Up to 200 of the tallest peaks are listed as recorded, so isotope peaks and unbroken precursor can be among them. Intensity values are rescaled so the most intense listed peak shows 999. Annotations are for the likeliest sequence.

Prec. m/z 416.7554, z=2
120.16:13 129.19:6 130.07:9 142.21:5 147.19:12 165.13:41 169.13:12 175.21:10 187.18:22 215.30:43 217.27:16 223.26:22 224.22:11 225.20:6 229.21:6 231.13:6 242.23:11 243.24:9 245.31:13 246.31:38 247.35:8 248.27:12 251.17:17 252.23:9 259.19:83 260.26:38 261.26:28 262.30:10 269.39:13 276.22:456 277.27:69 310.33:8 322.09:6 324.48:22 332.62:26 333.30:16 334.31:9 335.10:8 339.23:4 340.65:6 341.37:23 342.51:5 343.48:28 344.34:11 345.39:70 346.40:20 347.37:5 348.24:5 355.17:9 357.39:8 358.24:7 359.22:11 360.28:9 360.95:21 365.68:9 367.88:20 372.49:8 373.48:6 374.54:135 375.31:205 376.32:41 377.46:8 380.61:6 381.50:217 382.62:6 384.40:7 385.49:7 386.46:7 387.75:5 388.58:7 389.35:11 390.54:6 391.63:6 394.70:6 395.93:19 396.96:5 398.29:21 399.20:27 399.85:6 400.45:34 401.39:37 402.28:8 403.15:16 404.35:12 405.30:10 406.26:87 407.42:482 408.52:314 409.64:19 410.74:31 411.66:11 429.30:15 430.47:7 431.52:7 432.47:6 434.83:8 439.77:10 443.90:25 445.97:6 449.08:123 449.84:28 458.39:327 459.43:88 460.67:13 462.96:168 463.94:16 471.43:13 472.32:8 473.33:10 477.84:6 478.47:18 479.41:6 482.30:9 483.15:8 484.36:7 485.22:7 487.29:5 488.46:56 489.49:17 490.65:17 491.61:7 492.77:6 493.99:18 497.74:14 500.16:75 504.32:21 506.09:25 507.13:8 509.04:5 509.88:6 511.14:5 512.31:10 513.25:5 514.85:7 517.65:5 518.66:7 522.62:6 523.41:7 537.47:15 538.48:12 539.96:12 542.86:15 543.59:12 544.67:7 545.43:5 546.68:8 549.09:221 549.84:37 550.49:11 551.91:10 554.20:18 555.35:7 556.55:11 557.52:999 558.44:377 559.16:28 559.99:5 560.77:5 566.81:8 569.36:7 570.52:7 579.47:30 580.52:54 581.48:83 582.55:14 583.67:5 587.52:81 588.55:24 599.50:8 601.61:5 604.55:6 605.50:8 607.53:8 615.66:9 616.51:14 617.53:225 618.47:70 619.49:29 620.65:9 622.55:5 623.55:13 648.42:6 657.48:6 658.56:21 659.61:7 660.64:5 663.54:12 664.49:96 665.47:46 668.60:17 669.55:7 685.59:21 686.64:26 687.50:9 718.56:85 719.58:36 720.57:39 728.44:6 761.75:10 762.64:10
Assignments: 557.52 y5, 407.42 prec-H2O^2+, 276.22 b2, 558.44 y5 isotope, 458.39 y4, 375.31 b3, 459.43 y4 isotope, 259.19 b2-NH3, 587.52 b5, 345.39 y3, 488.46 b4, 376.32 b3 isotope, 246.31 y2, 588.55 b5 isotope, 658.56 b6, 685.59 y6, 489.49 b4 isotope, 659.61 b6 isotope
Match: FQVLVAR
Reliability: near certain, 99%
Next best: none found
Modified residues: none
Calculated monoisotopic mass: 831.4967 Da
Precursor mass error: -0.5 ppm
Share of listed intensity explained: 45%
Bond coverage: 6 of 6
Organism: Selaginella moellendorffii
Neutral mass: 831.496 Da

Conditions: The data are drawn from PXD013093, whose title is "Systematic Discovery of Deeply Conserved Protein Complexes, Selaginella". The sample was obtained from Selaginella moellendorffii. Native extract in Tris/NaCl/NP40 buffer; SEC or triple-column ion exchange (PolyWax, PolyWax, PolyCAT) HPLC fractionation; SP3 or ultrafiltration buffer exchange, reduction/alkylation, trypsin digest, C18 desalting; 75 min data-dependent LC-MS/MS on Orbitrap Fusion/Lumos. Recorded for this sample: run type: fraction series; material: green tissue; extract: native protein extract, size exclusion chromatography; fraction: SEC fraction 20. Proteins were proteolysed with trypsin. The mass spectrometer used for acquisition was Orbitrap Fusion Lumos. Fragment tolerance: 0.5 m/z.